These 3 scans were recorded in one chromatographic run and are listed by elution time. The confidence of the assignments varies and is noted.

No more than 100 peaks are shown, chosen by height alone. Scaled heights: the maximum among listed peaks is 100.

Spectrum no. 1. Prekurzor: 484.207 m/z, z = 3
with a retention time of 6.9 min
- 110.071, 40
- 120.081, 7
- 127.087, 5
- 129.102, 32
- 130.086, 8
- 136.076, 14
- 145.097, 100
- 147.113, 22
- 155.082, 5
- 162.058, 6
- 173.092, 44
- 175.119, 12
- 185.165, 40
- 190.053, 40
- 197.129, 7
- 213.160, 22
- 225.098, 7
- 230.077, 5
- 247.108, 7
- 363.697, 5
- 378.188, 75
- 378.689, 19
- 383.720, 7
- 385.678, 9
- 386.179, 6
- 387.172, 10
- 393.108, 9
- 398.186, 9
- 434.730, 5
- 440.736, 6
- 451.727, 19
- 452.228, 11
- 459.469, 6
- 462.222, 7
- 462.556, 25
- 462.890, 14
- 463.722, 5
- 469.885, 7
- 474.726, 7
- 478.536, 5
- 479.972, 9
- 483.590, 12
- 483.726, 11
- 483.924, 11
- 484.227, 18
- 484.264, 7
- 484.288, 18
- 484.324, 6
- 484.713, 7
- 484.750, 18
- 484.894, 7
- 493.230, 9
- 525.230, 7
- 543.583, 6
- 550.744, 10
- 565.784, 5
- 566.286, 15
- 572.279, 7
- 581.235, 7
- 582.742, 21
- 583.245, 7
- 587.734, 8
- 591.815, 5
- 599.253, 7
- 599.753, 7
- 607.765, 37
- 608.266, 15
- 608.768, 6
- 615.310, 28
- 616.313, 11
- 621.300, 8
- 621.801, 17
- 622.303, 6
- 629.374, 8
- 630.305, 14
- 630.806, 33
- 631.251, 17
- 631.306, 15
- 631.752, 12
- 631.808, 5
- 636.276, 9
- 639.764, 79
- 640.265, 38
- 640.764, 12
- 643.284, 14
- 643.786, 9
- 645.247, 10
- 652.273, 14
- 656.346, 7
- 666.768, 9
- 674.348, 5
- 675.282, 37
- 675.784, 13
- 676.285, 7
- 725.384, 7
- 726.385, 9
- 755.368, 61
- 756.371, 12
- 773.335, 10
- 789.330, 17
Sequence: TANDM(+31.99)IHAENM(+15.99)R 90%
Matched peaks:
145.097,a2
639.764,y10^2
173.092,b2
110.071,H immonium
640.265,y10^2 13C
607.765,y10-64^2
675.282,y11^2
582.742,y9^2
631.251,y10-17^2
608.266,y10-64^2 13C
643.284,y11-64^2
675.784,y11^2 13C
640.764,y10^2 13C2
631.752,y10-17^2 13C
175.119,y1
387.172,y6^2
773.335,y6
550.744,y9-64^2
493.230,y8-64^2
636.276,y5
643.786,y11-64^2 13C
393.108,NDM(+31.99) internal
666.768,y11-17^2
676.285,y11^2 13C2
583.245,y9^2 13C
525.230,y8^2
572.279,y5-64
608.768,y10-64^2 13C2
155.082,b2-18
478.536,prec-17^3

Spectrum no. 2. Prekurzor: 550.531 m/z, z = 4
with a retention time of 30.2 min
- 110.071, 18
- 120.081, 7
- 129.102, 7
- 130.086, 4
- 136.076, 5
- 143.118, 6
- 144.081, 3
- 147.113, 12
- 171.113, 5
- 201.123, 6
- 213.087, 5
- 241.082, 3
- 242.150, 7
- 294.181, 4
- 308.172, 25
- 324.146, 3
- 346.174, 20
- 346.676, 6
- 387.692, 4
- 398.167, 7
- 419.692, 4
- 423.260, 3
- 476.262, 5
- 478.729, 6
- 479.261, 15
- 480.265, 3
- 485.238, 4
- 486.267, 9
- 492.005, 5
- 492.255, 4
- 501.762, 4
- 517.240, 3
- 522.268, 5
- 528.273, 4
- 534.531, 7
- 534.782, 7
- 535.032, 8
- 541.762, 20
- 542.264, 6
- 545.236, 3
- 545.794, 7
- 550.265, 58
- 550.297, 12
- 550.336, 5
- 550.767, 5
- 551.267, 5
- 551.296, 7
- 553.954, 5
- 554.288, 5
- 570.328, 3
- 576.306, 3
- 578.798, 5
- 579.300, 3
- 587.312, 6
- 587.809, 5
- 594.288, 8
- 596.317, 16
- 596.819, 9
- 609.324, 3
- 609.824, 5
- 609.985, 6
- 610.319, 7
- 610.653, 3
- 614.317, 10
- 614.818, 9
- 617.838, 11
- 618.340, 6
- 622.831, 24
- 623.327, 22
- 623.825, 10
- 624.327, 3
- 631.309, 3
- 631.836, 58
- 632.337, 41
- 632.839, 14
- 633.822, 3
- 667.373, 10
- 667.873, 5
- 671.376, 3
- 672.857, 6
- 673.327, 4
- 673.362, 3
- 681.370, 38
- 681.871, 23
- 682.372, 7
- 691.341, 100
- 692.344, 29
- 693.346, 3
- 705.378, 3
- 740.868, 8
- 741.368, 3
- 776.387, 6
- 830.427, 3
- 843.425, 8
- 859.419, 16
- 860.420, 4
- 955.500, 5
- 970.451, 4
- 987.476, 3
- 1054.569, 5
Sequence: IGHPAPNFK(+57.02)ATAVM(+15.99)PDGQFK 70% / other 30%
Matched peaks:
691.341,y6
631.836,b12^2
632.337,b12^2 13C
681.370,b13^2
692.344,y6 13C
308.172,b3
622.831,b12-18^2
681.871,b13^2 13C
623.327,b12-18^2 13C
346.174,y6^2
110.071,H immonium
596.317,b11^2
479.261,y4
632.839,b12^2 13C2
147.113,y1
623.825,b12-18^2 13C2
596.819,b11^2 13C
594.288,y5
535.032,prec-64^4 13C2
398.167,PDGQ internal
682.372,b13^2 13C2
534.782,prec-64^4 13C
129.102,y1-18
534.531,prec-64^4
120.081,F immonium
545.794,b10^2
672.857,b13-17^2
587.312,b11-18^2
143.118,a2
346.676,y6^2 13C
587.809,b11-18^2 13C
171.113,b2
476.262,b5
213.087,PD internal
673.327,y6-18
501.762,b9-17^2
419.692,y7^2
387.692,y7-64^2
130.086,y1-17
294.181,y2
693.346,y6 13C2
673.362,b13-17^2 13C
624.327,b12-18^2 13C3
545.236,PDGQF internal
480.265,y4 13C

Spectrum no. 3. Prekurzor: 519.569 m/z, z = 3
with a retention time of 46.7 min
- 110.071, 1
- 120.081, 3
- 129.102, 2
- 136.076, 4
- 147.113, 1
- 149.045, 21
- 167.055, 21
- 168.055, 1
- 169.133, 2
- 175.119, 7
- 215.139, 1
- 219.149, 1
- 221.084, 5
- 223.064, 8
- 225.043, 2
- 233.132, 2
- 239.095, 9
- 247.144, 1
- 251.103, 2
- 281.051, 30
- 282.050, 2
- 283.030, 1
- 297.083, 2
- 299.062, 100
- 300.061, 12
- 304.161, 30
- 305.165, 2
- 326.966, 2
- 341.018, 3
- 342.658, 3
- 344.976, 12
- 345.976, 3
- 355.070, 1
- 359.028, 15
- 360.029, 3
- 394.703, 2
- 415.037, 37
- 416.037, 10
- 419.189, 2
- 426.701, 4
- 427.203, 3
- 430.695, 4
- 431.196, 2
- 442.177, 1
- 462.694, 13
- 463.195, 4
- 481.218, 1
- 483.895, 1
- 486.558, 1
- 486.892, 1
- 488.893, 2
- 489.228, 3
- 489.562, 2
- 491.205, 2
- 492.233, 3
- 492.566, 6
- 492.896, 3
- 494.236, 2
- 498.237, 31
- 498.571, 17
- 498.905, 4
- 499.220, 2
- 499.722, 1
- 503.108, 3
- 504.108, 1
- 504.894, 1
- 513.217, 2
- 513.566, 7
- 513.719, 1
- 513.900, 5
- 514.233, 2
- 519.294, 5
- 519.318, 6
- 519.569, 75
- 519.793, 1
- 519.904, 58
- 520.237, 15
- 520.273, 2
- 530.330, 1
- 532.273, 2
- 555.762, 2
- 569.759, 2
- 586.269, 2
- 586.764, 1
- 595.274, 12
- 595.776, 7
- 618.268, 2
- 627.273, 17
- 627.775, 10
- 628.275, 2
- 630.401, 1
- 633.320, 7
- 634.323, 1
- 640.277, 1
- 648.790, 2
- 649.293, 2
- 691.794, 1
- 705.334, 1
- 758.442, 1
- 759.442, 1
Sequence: M(+15.99)INLSVPDTIDER and a calcium ion in place of two protons (+37.947 Da), position not fixed by the fragments 40% / other 60%
Matched peaks:
519.569,prec^3
519.904,prec^3 13C
498.237,prec-64^3
304.161,y2
498.571,prec-64^3 13C
520.237,prec^3 13C2
513.566,prec-18^3
633.320,y5
175.119,y1
513.900,prec-18^3 13C
498.905,prec-64^3 13C2
419.189,y3
648.790,y11^2
532.273,y4
649.293,y11^2 13C
514.233,prec-18^3 13C2
233.132,a2
305.165,y2 13C
640.277,y11-17^2
634.323,y5 13C
442.177,y7^2
705.334,y12^2

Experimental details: Biological source: Homo sapiens. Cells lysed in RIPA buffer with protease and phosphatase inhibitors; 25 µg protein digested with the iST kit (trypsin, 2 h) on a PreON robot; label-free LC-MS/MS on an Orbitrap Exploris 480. Recorded for this sample: material: PBMC-derived macrophages; treatment: untreated; time: 48 h; medium: RPMI-1640 with 5% human serum and M-CSF. The digesting enzyme was trypsin. Instrument used: Orbitrap Exploris 480. Fragmentation used: HCD.